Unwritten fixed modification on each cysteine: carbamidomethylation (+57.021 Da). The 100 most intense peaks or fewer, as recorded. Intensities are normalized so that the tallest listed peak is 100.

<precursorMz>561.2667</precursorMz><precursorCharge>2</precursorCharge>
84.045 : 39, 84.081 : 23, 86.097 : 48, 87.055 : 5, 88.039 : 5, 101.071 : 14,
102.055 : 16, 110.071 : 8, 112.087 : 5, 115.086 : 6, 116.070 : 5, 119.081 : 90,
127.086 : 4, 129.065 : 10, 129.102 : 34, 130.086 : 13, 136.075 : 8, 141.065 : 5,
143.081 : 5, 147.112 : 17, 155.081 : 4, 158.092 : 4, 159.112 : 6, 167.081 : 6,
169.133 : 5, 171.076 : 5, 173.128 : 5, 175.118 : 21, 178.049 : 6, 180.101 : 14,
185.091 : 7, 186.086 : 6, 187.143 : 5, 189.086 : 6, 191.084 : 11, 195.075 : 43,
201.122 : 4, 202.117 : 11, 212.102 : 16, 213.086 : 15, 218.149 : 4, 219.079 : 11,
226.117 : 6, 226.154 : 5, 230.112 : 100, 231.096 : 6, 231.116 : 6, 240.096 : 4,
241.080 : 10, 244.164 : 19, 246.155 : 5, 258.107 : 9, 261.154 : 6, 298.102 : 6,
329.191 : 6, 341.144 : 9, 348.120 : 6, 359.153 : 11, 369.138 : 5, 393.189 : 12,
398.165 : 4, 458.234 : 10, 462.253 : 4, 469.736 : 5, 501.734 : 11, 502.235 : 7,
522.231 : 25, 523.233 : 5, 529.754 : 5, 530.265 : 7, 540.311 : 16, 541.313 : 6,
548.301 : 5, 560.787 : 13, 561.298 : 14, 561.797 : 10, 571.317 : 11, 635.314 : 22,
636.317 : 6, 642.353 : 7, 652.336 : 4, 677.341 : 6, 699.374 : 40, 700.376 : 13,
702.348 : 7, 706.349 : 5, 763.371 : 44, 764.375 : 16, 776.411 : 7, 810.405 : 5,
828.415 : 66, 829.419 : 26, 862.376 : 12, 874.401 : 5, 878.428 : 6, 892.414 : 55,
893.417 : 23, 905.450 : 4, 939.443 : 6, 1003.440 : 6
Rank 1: TQEGALEM[+15.9949]AR
Estimated probability: 0.99
Mods: oxidation on M8
Elemental formula: C44H76N14O18S
Mass error: +0.5 ppm
Intensity explained: 56%
Bond coverage: 8 of 9
Protein: Myg1 exonuclease (MYG1, A0A671Y9K1)
Species: Sparus aurata
Precursor neutral mass: 1120.519 Da
Peaks accounted for:
m/z 84.045: immonium E-H2O
m/z 86.097: immonium L/I
m/z 101.071: immonium Q
m/z 102.055: immonium E
m/z 112.087: immonium R-NH3
m/z 158.092: y1-NH3
m/z 175.118: y1
m/z 202.117: a2
m/z 212.102: b2-H2O
m/z 213.086: b2-NH3
m/z 230.112: b2
m/z 231.116: b2 isotope
m/z 240.096: internal-EGA-H2O
m/z 246.155: y2
m/z 258.107: internal-EGA
m/z 329.191: y3-CH4SO
m/z 341.144: b3-H2O
m/z 348.120: internal-EM[+15.9949]A
m/z 359.153: b3
m/z 393.189: y3
m/z 398.165: b4-H2O
m/z 458.234: y4-CH4SO
m/z 501.734: y9-H2O 2+
m/z 502.235: y9-H2O 2+ isotope
m/z 522.231: y4
m/z 523.233: y4 isotope
m/z 571.317: y5-CH4SO
m/z 635.314: y5
m/z 636.317: y5 isotope
m/z 642.353: y6-CH4SO
m/z 699.374: y7-CH4SO
m/z 700.376: y7-CH4SO isotope
m/z 706.349: y6
m/z 763.371: y7
m/z 764.375: y7 isotope
m/z 828.415: y8-CH4SO
m/z 829.419: y8-CH4SO isotope
m/z 874.401: y8-H2O
m/z 892.414: y8
m/z 893.417: y8 isotope
m/z 1003.440: y9-NH3

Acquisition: The sample derives from Sparus aurata. The sample: material: skin mucus; treatment: hypoxia. The protease used was trypsin. Spectra from Q Exactive.